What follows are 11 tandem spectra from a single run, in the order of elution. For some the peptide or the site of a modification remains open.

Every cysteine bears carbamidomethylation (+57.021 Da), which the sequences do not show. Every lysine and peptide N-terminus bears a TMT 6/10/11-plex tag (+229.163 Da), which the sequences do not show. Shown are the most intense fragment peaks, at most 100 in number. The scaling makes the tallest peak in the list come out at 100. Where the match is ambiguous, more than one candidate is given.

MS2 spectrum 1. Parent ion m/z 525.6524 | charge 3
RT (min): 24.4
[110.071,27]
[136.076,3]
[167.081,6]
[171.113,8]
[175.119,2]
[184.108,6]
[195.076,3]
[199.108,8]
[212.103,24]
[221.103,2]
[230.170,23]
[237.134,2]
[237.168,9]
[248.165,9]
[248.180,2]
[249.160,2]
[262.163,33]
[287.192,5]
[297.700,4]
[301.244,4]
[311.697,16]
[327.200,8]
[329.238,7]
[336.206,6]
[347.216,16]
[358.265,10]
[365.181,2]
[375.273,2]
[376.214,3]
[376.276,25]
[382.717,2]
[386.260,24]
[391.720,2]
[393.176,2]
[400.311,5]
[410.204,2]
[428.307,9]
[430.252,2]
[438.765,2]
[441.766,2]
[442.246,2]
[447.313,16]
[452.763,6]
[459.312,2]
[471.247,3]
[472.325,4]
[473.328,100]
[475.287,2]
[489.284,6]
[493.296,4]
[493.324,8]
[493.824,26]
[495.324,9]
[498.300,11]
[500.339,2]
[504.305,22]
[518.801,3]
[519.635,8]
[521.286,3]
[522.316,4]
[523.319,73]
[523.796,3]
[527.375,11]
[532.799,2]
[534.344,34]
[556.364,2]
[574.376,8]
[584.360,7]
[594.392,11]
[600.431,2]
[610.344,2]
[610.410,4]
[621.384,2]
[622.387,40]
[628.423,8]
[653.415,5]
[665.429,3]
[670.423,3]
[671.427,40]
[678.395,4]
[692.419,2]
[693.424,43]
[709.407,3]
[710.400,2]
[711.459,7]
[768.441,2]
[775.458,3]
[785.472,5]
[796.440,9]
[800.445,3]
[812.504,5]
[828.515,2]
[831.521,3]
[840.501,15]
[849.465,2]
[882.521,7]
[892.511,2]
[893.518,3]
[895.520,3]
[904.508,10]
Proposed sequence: GVHVAPNPTPK
Probability correct: 0.99
PTMs: only the fixed ones | Calculated mass: 1573.9346 Da | Precursor error: +0.5 ppm | Explained intensity: 62%
Fragment assignments: immonium H 110.071 | int VA 171.113 | int PN-CO 184.108 | int PT 199.108 | int PN 212.103 | intact tag 230.170 | int VH 237.134 | y2++ 237.168 | b3++ 262.163 | b1 287.192 | b4++ 311.697 | int VHV 336.206 | b5++ 347.216 | a2 358.265 | y1 376.276 | b2 386.260 | int PNPT 410.204 | y6++ 441.766 | b7++ 452.763 | y2 473.328 | a3 495.324 | b3 523.319 | y3-H2O 556.364 | y3 574.376 | a4 594.392 | b4 622.387 | y4-H2O 653.415 | a5 665.429 | y4 671.427 | b5 693.424 | y5-NH3 768.441 | y5 785.472 | y6 882.521

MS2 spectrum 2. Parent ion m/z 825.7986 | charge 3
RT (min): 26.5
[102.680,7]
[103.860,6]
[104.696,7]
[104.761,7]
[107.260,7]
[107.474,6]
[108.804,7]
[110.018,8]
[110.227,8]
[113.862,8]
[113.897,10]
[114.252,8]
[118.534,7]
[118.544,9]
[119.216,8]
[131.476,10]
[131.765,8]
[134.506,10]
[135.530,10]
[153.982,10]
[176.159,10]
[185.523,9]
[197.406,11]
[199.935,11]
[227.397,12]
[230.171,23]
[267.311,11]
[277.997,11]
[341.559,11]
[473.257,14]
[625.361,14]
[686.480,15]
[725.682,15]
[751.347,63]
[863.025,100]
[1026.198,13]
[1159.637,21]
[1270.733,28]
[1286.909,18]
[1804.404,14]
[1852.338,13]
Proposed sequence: QDYDPKPKPSNEITR
Probability correct: 0.60
Fragment assignments: intact tag 230.171 | b2 473.257 | b4 751.347 | y11++ 863.025 | y9 1270.733

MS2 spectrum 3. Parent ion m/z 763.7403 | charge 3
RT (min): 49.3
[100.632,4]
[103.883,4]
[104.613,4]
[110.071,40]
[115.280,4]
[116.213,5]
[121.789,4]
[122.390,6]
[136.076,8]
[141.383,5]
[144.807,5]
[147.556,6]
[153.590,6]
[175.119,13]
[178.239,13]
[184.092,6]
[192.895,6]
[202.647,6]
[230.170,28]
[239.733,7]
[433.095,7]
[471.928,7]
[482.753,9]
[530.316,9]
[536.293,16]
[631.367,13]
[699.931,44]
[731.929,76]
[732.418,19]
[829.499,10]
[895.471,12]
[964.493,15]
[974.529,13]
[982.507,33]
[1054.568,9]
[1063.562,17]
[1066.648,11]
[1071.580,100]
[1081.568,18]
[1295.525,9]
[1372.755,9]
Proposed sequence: GSGVTTYSVHPGTVNSELVR
Probability correct: 0.90
PTMs: only the fixed ones | Calculated mass: 2288.1964 Da | Precursor error: +1.2 ppm | Explained intensity: 57%
Fragment assignments: immonium H 110.071 | immonium Y 136.076 | y1 175.119 | intact tag 230.170 | b4 530.316 | y10++ 536.293 | b5 631.367 | b6 732.418 | b7 895.471 | b8-H2O 964.493 | y9 974.529 | b8 982.507 | y10-NH3 1054.568 | b9-H2O 1063.562 | y10 1071.580 | b9 1081.568

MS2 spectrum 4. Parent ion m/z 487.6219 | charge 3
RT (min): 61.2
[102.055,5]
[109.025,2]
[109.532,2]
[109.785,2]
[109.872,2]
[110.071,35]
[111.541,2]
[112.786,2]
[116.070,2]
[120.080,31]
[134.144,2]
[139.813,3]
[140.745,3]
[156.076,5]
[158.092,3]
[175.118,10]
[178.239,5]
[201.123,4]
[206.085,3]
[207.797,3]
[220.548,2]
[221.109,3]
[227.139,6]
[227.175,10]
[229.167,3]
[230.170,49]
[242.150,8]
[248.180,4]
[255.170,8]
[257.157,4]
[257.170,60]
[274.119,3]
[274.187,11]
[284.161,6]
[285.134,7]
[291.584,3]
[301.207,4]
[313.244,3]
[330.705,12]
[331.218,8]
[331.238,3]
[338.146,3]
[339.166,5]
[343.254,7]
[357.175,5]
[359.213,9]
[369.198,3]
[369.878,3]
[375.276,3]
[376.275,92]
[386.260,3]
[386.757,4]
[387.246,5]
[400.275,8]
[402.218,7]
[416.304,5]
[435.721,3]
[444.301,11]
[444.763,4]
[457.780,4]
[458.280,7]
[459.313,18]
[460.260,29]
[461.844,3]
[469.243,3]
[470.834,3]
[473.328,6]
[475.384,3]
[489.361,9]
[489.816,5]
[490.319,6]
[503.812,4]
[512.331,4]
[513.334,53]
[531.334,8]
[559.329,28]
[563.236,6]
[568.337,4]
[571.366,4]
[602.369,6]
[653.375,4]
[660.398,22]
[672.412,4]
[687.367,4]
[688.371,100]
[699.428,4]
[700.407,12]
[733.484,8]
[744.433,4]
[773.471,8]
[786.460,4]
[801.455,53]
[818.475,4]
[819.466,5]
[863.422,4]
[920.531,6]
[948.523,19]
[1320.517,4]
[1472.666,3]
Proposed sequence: TEVELFHK
Probability correct: 0.99
PTMs: only the fixed ones | Calculated mass: 1459.8441 Da | Precursor error: -0.1 ppm | Explained intensity: 62%
Fragment assignments: immonium E 102.055 | immonium H 110.071 | immonium F 120.080 | intact tag 230.170 | y2++ 257.170 | int FH 285.134 | y3++ 330.705 | b1 331.218 | y1 376.275 | y4++ 387.246 | b2 460.260 | y2 513.334 | a3 531.334 | b3 559.329 | y3 660.398 | b4 688.371 | b5 801.455 | a6 920.531 | b6 948.523

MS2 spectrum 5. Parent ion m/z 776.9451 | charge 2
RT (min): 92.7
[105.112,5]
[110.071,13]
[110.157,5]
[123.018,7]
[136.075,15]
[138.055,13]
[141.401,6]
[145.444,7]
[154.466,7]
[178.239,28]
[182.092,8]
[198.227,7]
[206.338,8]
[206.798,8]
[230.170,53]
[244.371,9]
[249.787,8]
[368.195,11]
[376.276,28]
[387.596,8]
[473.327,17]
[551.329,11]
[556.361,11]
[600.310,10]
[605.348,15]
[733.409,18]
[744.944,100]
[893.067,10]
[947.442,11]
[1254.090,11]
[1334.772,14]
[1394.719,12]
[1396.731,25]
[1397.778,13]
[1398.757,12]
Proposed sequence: FEVQVTM(ox)PK
Probability correct: 0.90
PTMs: oxidation on M7 | Calculated mass: 1551.8736 Da | Precursor error: +1.3 ppm | Explained intensity: 42%
Fragment assignments: intact tag 230.170 | y1 376.276 | y2 473.327 | b3 605.348 | b4 733.409 | parent-CH4SO++ 744.944

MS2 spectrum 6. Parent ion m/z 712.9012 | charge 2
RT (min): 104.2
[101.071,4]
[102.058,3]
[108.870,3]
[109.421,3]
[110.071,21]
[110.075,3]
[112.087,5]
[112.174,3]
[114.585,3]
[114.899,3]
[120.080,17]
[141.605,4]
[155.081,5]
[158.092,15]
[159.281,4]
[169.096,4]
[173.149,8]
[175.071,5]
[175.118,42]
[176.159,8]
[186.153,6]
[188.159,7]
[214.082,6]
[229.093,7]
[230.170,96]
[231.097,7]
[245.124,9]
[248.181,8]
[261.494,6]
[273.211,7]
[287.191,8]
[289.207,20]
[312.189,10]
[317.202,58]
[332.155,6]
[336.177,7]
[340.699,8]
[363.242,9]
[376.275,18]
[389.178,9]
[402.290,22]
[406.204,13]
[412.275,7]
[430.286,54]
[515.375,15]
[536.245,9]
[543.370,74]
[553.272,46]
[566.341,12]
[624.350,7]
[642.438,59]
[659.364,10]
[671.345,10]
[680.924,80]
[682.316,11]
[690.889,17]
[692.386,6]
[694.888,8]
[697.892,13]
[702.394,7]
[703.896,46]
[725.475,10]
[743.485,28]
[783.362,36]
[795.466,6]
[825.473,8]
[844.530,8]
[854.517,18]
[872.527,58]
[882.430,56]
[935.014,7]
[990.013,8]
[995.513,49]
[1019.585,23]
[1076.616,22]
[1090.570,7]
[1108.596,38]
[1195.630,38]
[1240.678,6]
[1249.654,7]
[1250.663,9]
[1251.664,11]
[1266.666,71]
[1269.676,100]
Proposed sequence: SLLVTEFGSSR
Probability correct: 0.99
PTMs: only the fixed ones | Calculated mass: 1423.7874 Da | Precursor error: +0.3 ppm | Explained intensity: 60%
Fragment assignments: immonium R-NH3 112.087 | immonium F 120.080 | y1-NH3 158.092 | int SS 175.071 | y1 175.118 | intact tag 230.170 | int TE 231.097 | y2-NH3 245.124 | a1 289.207 | b1 317.202 | y3-NH3 332.155 | y4-NH3 389.178 | a2 402.290 | y4 406.204 | b2-H2O 412.275 | b2 430.286 | a3 515.375 | y5-NH3 536.245 | b3 543.370 | y5 553.272 | b4 642.438 | y6 682.316 | parent-H2O++ 703.896 | b5-H2O 725.475 | b5 743.485 | y7 783.362 | a6 844.530 | b6-H2O 854.517 | b6 872.527 | y8 882.430 | y9 995.513 | b8 1076.616 | y10 1108.596

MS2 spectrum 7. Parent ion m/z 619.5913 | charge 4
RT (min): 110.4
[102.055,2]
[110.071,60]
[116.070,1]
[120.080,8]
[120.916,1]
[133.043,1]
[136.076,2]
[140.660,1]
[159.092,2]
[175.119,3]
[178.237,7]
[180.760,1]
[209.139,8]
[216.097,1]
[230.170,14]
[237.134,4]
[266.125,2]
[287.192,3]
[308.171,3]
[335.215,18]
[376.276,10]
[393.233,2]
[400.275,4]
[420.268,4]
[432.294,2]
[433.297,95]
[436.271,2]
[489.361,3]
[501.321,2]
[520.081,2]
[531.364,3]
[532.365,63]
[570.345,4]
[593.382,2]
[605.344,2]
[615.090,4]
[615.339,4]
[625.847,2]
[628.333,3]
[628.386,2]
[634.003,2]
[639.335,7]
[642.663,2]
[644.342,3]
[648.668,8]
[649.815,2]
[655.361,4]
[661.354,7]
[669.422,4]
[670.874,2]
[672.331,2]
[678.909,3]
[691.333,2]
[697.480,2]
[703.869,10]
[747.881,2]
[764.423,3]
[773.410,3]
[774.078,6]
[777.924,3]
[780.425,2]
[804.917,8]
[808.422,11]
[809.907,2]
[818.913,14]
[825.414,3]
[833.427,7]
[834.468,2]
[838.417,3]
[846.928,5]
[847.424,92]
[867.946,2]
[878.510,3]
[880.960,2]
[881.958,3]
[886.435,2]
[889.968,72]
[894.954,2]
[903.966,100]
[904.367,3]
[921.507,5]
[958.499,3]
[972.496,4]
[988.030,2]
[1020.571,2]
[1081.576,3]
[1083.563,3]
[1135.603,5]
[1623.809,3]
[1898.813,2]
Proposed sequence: GITCFLVDRDTEGLHVGK
Probability correct: 0.99
PTMs: only the fixed ones | Calculated mass: 2474.3357 Da | Precursor error: +0.1 ppm | Explained intensity: 72%
Fragment assignments: immonium E 102.055 | immonium H 110.071 | immonium F 120.080 | immonium C(cam) 133.043 | int HV-CO 209.139 | intact tag 230.170 | int HV 237.134 | b1 287.192 | int GLH 308.171 | y4++ 335.215 | y1 376.276 | b2 400.275 | y6++ 420.268 | y2 433.297 | b3 501.321 | y3 532.365 | parent-H2O++++ 615.090 | parent-NH3++++ 615.339 | b15+++ 648.668 | b4 661.354 | y4 669.422 | y10++ 670.874 | b10++ 703.869 | y12++ 777.924 | a5 780.425 | b5 808.422 | b12-H2O++ 809.907 | b12++ 818.913 | y13++ 834.468 | b13-H2O++ 838.417 | b13++ 847.424 | b14-H2O++ 894.954 | b14++ 903.966 | b6 921.507 | b15++ 972.496 | b7 1020.571 | b8 1135.603

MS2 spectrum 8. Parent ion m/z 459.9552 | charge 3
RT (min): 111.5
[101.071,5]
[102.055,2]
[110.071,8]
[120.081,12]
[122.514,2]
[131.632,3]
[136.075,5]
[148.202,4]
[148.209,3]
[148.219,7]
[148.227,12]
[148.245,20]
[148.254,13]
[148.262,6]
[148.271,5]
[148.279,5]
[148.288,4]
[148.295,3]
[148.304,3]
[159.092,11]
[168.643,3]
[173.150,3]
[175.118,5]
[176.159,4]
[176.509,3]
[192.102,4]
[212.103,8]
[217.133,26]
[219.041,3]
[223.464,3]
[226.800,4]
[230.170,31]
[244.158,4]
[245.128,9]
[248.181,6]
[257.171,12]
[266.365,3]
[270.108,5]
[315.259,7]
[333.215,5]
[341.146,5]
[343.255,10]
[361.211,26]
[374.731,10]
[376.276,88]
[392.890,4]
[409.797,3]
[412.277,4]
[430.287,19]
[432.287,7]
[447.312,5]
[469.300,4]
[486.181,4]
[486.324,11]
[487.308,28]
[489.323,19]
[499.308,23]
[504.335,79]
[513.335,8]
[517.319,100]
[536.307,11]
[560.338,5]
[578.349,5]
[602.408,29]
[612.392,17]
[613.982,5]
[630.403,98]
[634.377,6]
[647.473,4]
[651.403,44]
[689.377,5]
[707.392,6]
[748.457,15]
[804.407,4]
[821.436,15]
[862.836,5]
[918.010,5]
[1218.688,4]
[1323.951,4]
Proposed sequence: LSSLPFQK
Probability correct: 0.99
PTMs: only the fixed ones | Calculated mass: 1376.8433 Da | Precursor error: +0.3 ppm | Explained intensity: 68%
Fragment assignments: immonium Q 101.071 | immonium F 120.081 | int PF-CO 217.133 | intact tag 230.170 | y2-NH3++ 244.158 | int PF 245.128 | a1 315.259 | b1 343.255 | y4++ 374.731 | y1 376.276 | b2-H2O 412.277 | b2 430.287 | y2-H2O 486.324 | y2-NH3 487.308 | a3 489.323 | b3-H2O 499.308 | y2 504.335 | b3 517.319 | a4 602.408 | b4-H2O 612.392 | b4 630.403 | y3-NH3 634.377 | y3 651.403 | y4 748.457

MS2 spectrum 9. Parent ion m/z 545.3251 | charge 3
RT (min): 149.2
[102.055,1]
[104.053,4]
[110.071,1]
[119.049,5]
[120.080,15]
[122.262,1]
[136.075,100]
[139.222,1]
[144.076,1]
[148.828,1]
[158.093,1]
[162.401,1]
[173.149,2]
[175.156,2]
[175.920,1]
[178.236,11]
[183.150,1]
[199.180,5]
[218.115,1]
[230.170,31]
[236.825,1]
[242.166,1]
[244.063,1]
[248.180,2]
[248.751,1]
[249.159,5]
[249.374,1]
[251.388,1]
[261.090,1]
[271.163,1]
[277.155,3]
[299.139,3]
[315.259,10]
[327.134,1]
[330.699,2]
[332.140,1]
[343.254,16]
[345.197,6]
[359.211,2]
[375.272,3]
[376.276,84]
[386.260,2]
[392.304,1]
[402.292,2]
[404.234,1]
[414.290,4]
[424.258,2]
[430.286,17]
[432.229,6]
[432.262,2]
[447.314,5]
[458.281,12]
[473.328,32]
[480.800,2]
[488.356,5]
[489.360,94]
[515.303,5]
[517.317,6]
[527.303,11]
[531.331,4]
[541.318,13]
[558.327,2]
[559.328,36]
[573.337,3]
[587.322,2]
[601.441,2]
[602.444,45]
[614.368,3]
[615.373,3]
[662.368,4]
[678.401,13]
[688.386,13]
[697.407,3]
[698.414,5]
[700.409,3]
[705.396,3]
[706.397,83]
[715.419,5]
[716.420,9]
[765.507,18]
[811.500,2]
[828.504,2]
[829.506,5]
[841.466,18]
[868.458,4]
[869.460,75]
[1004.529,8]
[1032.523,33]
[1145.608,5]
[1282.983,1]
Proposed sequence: DLTFYYLIK
Probability correct: 0.99
PTMs: only the fixed ones | Calculated mass: 1632.9533 Da | Precursor error: +0.1 ppm | Explained intensity: 76%
Fragment assignments: immonium F 120.080 | immonium Y 136.075 | intact tag 230.170 | int YL-CO 249.159 | int YL 277.155 | int YY-CO 299.139 | int YY 327.134 | b1 345.197 | y1 376.276 | a2 430.286 | b2 458.281 | y2 489.360 | a3 531.331 | b3-H2O 541.318 | b3 559.328 | y3 602.444 | a4 678.401 | b4-H2O 688.386 | b4 706.397 | y4 765.507 | a5 841.466 | b5 869.460 | a6 1004.529 | b6 1032.523 | b7 1145.608

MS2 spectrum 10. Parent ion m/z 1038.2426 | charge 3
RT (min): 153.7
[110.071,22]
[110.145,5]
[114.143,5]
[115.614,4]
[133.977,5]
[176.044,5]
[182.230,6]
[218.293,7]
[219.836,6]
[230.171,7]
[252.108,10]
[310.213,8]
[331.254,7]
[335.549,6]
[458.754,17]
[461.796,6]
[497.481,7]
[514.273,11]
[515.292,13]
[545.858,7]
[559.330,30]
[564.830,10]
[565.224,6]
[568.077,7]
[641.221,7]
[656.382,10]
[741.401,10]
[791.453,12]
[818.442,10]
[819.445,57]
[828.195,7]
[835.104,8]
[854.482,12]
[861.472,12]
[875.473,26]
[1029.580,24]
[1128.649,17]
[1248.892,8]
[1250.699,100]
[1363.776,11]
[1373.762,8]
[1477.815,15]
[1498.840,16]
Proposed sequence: TVEPYPLVIAGEHNIPWLLNLPGQGR
Probability correct: 0.90
PTMs: only the fixed ones | Calculated mass: 3111.7072 Da | Precursor error: -0.4 ppm | Explained intensity: 70%
Fragment assignments: immonium H 110.071 | intact tag 230.171 | int HN 252.108 | int PLV 310.213 | y5 514.273 | b3 559.330 | b4 656.382 | y7 741.401 | a5 791.453 | b13++ 818.442 | b5 819.445 | y8 854.482 | b14++ 875.473 | b7 1029.580 | b8 1128.649 | y11 1250.699 | y12 1363.776 | y13 1477.815 | b12 1498.840

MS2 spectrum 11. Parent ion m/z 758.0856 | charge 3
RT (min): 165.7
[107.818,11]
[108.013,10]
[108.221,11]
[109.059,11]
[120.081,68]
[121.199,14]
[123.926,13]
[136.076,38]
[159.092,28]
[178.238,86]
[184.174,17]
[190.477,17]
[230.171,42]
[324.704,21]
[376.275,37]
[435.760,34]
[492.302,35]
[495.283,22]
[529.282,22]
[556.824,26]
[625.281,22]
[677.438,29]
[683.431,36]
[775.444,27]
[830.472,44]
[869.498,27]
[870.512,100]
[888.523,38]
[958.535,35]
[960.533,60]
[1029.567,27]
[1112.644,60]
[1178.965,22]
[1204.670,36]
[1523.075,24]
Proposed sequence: LSTPELLEMAQALEQTLR
Probability correct: 0.90
PTMs: only the fixed ones | Calculated mass: 2271.2347 Da | Precursor error: +0.1 ppm | Explained intensity: 27%
Fragment assignments: intact tag 230.171 | y7 830.472 | b6 870.512 | y8 958.535 | y9 1029.567 | b8 1112.644

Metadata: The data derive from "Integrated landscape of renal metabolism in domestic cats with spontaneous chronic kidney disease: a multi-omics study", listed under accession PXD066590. In terms of species, the sample is from Felis catus. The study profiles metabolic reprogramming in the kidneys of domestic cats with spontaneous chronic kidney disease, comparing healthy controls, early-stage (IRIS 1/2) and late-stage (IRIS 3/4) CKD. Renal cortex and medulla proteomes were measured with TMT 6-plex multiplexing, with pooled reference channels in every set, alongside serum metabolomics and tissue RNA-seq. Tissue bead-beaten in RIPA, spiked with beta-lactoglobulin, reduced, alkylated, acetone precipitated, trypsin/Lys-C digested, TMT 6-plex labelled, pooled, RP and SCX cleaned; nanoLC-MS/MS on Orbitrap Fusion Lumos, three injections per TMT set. Recorded for this sample: material: kidney medulla. Digestion enzyme: trypsin. Measurements were performed with Orbitrap Fusion Lumos as the instrument.